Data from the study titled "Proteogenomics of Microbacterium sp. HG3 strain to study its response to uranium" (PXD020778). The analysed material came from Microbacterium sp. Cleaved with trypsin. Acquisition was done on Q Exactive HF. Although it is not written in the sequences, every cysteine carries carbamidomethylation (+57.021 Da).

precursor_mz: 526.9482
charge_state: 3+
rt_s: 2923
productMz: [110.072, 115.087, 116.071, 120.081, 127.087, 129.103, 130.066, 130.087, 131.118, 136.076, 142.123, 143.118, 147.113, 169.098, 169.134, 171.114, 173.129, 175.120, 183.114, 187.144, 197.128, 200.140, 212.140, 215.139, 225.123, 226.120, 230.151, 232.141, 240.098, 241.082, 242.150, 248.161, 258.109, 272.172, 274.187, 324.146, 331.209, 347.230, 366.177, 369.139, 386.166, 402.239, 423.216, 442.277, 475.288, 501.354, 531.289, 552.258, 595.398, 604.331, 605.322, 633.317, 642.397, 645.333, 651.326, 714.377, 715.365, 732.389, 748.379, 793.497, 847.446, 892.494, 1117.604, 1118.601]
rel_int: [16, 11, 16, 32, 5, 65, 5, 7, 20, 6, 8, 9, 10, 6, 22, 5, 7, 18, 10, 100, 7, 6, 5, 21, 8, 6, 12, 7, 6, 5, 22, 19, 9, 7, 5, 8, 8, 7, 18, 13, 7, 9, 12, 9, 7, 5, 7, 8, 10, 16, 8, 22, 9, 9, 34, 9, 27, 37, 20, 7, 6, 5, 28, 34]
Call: VWHLDPVQEQVTK
Confidence in the match: 0.99
Other candidates: none in contention
Modified residues: none
Formula: C72H111N19O21
Theoretical neutral mass: 1577.8202 Da
Bond coverage: 9 of 12
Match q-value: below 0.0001
Neutral mass: 1577.823 Da
Interpreted peaks:
147.113,y1+
248.161,y2+
347.230,y3+
475.288,y4+
604.331,y5+
732.389,y6+
423.216,b3+
651.326,b5+
748.379,b6+
847.446,b7+
129.103,y1-H2O+
130.087,y1-NH3+
230.151,y2-H2O+
116.071,y2-NH3++
714.377,y6-H2O+
715.365,y6-NH3+
633.317,b5-H2O+
366.177,int. HLD
386.166,int. QEQ
552.258,int. WHLD
110.072,Imm-H